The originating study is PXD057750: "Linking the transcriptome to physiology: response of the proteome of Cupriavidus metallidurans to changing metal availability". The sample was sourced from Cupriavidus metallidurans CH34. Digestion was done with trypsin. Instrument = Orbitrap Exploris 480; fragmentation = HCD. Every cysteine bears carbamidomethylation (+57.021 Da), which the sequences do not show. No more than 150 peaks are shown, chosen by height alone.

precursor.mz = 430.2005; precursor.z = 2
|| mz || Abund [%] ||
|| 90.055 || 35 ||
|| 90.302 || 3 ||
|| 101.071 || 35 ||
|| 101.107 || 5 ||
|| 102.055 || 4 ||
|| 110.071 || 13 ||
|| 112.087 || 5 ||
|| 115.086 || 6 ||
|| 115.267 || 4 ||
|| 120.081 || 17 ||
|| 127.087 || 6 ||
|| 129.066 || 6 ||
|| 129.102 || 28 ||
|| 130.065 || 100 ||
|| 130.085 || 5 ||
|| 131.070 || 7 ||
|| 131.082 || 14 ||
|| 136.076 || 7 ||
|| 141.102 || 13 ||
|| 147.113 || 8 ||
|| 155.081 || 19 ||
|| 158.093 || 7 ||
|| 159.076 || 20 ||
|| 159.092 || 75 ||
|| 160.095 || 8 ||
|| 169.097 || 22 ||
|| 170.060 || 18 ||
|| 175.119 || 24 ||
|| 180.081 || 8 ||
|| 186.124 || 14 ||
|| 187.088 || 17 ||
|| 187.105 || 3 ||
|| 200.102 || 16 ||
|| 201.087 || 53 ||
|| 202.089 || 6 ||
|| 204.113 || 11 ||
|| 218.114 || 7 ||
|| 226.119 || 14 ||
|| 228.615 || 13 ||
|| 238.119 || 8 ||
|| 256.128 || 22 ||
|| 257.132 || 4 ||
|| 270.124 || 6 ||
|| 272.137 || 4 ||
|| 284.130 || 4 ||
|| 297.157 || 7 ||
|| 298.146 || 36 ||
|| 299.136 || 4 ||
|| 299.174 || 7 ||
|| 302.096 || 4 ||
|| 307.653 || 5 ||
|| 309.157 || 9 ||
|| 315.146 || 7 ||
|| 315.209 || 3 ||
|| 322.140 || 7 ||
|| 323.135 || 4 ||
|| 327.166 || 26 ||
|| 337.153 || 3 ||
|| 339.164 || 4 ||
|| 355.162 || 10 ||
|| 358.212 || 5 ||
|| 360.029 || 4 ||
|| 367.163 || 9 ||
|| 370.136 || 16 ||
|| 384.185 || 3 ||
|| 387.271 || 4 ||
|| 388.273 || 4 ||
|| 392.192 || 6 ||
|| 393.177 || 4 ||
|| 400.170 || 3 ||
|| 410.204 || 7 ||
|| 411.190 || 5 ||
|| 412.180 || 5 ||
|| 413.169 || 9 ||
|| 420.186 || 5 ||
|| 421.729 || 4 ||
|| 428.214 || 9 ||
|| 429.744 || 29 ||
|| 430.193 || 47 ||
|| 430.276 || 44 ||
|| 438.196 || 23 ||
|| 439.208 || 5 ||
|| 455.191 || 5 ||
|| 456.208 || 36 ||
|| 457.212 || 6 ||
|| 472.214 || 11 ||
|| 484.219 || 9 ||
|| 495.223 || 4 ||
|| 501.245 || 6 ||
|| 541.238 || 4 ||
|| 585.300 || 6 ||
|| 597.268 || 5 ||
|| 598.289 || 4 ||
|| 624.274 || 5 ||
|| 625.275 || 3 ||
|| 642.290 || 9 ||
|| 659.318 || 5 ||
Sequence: TGPAEWQA [99%]
Modifications: none
Precursor mass error: -0.9 ppm
Source protein: Fumarate hydratase class I (fumA, Q1LL24)
Location: 504-511
Taxon: Cupriavidus metallidurans
Termini: one end was not made by the enzyme
Peak identities:
- 90.055: y1
- 218.114: y2
- 159.076: b2
- 256.128: b3
- 327.166: b4
- 456.208: b5
- 642.290: b6
- 200.102: y2-H2O
- 201.087: y2-NH3
- 238.119: b3-H2O
- 309.157: b4-H2O
- 438.196: b5-H2O
- 624.274: b6-H2O
- 131.082: a2
- 428.214: a5
- 226.119: internal-GPA
- 355.162: internal-GPAE
- 484.219: internal-PAEW
- 101.071: imm. Q
- 102.055: imm. E
- 159.092: imm. W
- 160.095: imm. W isotope
- 202.089: y2-NH3 isotope
- 257.132: b3 isotope
- 457.212: b5 isotope
- 625.275: b6-H2O isotope